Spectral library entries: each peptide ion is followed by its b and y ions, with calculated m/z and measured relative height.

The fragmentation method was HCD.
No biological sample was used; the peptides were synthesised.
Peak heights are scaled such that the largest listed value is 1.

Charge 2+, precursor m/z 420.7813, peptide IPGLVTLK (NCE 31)
147.113 | 0.128 "y1"
211.144 | 0.042 "b2"
260.197 | 0.019 "y2"
268.166 | 0.122 "b3"
287.202 | 0.006 "y5++"
361.245 | 0.035 "y3"
364.239 | 1.000 "y7++"
381.250 | 0.012 "b4"
460.313 | 0.065 "y4"
480.318 | 0.005 "b5"
573.397 | 0.033 "y5"
581.366 | 0.008 "b6"
630.419 | 0.211 "y6"
727.471 | 0.234 "y7"

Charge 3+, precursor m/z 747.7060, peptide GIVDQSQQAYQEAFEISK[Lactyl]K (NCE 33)
147.113 | 0.518 "y1"
171.113 | 0.560 "b2"
270.181 | 0.185 "b3"
347.229 | 0.801 "y2"
385.208 | 0.178 "b4"
434.261 | 1.000 "y3"
513.267 | 0.185 "b5"
547.345 | 0.582 "y4"
676.388 | 0.474 "y5"
823.456 | 0.895 "y6"
856.416 | 0.128 "b8"
894.493 | 0.626 "y7"
927.453 | 0.309 "b9"
1023.536 | 0.709 "y8"
1151.594 | 0.302 "y9"

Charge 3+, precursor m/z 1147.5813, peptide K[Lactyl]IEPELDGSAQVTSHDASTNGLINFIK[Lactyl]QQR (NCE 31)
175.119 | 0.069 "y1"
314.207 | 0.405 "b2"
431.236 | 0.031 "y3"
443.250 | 0.673 "b3"
631.352 | 0.096 "y4"
669.345 | 0.076 "b5"
744.436 | 0.176 "y5"
957.495 | 0.030 "y16++"
1001.011 | 0.101 "y17++"
1005.548 | 0.137 "y7"
1051.535 | 0.190 "y18++"
1101.069 | 0.121 "y19++"
1112.547 | 0.086 "b10"
1118.632 | 0.203 "y8"
1272.644 | 0.041 "y23++"
1275.620 | 0.072 "b24++"
1339.674 | 0.062 "b12"
1386.699 | 0.114 "y25++"
1402.780 | 0.028 "y11"
1451.220 | 0.060 "y26++"
1499.747 | 1.000 "y27++"
1564.268 | 0.100 "y28++"
1590.860 | 0.046 "y13"
1620.810 | 0.071 "y29++"